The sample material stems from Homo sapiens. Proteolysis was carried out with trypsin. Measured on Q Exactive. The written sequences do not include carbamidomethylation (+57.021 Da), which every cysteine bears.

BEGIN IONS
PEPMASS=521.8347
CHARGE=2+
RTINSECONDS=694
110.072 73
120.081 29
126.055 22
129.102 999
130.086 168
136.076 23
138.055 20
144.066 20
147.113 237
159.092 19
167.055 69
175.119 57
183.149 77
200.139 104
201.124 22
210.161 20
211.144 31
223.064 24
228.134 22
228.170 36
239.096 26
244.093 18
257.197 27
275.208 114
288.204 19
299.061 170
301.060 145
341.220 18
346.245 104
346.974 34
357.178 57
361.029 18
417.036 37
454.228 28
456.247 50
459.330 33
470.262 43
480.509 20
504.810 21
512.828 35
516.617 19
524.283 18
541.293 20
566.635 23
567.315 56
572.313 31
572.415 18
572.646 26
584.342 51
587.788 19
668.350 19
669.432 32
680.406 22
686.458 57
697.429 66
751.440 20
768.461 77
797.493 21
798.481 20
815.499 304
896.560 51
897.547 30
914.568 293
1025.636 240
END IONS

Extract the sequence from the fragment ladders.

For the precursor at m/z 521.8347 in charge state 2+, the neutral mass is 1041.655 Da.

Reading from the C-terminal end, the y series starts at water plus a proton (19.018):
y1 147.113: +128.095 = K
y2 275.208: +128.095 = K
y3 346.245: +71.037 = A
y4 459.330: +113.085 = L/I
y5 572.415: +113.085 = L/I
y6 686.458: +114.043 = N
y7 815.499: +129.041 = E
y8 914.568: +99.069 = V
Last y ion to whole peptide (MH+): 128.09 = K

b ladder, starting at 1.007 for a proton, read from the N-terminus:
b2 228.170: +227.163 = tentatively K + V, order unknown
b ion 584.342: +356.172 = an unread stretch
b ion 697.429: +113.087 = L/I
b ion 768.461: +71.032 = A
b ion 896.560: +128.099 = K
From the last b ion to the whole peptide (MH+ - H2O): 128.09 = K

The matched peptide reads KVENLIAKK and has a calculated mass of 1041.655 Da. The steps do not tell L from I, so the letters chosen there are not shown by the ladders.

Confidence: very strong
Assigned peaks:
mz,ion
129.10,y1-H2O
130.09,y1-NH3
147.11,y1
200.14,AK internal
210.16,b2-H2O
211.14,b2-NH3
228.13,NL internal
228.17,b2
244.09,EN internal
257.20,y2-H2O
275.21,y2
341.22,NLI internal
346.25,y3
357.18,ENL internal
454.23,b4-NH3
456.25,VENL internal
459.33,y4
470.26,ENLI internal
512.83,parent-H2O^2+
567.32,b5-NH3
572.42,y5
584.34,b5
669.43,y6-NH3
686.46,y6
697.43,b6
751.44,b7-NH3
768.46,b7
797.49,y7-H2O
798.48,y7-NH3
815.50,y7
896.56,b8
897.55,y8-NH3
914.57,y8